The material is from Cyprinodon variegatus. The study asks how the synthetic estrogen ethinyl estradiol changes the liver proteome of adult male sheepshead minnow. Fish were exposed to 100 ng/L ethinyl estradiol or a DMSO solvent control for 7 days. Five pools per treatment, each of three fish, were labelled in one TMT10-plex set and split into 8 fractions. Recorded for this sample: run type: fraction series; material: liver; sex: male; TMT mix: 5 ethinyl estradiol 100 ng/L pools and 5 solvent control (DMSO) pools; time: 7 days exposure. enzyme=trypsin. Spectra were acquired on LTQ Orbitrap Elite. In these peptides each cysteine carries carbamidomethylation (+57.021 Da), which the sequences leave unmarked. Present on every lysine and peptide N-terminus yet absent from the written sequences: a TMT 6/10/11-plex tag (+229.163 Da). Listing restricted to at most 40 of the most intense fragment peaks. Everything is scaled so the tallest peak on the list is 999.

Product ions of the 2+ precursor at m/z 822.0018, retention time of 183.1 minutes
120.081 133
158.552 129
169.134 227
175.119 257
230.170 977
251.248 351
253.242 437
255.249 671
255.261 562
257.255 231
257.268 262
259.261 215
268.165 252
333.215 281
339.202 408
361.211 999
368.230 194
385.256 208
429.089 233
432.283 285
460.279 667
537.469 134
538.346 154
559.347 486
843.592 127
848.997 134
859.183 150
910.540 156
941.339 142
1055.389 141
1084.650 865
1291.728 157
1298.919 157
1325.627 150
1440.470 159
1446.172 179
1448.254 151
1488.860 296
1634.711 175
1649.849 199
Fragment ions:
mz,ion
175.119,y1 +R
385.256,y3 +PL
1084.650,y10
361.211,b1 +M
460.279,b2 +V
559.347,b3 +V
368.230,y3-NH3
333.215,a1
432.283,a2
268.165,int. PVA
339.202,int. PVAA
120.081,imm F
230.170,intact tag
Call: MVVPVAALFTPLR
Estimated confidence: strong, 90%
Calculated mass: 1641.9843 Da; Error: +2.9 ppm; Matched intensity: 50%; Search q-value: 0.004; Order not shown by the fragments: P4-T10, P11-L12